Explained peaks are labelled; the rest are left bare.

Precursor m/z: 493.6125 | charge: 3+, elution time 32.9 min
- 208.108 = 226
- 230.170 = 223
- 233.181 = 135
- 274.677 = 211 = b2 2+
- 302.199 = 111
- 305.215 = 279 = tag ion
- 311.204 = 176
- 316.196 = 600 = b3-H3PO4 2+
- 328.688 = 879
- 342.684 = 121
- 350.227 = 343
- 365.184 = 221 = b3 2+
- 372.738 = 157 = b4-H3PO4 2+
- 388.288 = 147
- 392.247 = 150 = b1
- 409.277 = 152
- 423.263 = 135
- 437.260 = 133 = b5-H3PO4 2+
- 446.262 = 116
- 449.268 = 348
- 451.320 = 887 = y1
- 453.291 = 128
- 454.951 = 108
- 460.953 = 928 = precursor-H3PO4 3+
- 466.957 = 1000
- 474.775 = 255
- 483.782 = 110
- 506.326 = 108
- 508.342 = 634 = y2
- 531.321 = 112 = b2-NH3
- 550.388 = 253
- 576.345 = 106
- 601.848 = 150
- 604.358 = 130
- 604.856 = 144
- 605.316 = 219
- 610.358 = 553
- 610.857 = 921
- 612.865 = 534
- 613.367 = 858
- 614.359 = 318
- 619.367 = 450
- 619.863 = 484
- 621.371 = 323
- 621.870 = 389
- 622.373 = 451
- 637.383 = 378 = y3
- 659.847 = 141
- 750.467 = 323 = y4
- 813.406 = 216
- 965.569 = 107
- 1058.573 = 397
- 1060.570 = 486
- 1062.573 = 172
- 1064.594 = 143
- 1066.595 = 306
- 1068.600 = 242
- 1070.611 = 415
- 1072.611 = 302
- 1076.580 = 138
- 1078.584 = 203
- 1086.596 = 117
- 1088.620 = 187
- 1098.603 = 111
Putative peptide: (+304.21)-SRT(+79.97)LEGK(+304.21)
Confidence in the match: 99%
Chemical formula: C48[13C]14H110N13[15N]4O21P
Calculated monoisotopic mass: 1477.8151 Da
Mass error: +0.4 ppm
Bond coverage: 6 of 6
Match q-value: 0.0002
Protein match: Negative elongation factor E (NELFE, P18615)
Position in protein: 89-95
Precursor neutral mass: 1477.816 Da
Stretches of unproven order: none

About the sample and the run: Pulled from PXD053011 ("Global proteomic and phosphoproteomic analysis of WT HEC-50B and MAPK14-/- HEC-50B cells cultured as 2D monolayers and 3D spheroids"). Sample organism: Homo sapiens. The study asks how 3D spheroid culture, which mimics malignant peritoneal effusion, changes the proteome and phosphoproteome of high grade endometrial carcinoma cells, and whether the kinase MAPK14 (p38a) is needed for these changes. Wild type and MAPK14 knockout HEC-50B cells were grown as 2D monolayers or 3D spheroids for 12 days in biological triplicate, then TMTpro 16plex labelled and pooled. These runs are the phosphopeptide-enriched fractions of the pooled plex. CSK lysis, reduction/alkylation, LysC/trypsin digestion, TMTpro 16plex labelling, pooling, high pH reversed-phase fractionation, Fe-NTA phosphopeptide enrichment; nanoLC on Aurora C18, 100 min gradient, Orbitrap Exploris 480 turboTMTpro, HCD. Experimental condition: strain: HEC-50B; material: cells; time: 12 days culture; extract: phosphopeptides (Fe-NTA enrichment); mixed conditions: wild type and MAPK14 knockout, 2D monolayer and 3D spheroid; fraction: 4. Enzyme used for proteolysis: trypsin. Instrument and fragmentation method: Orbitrap Exploris 480, HCD.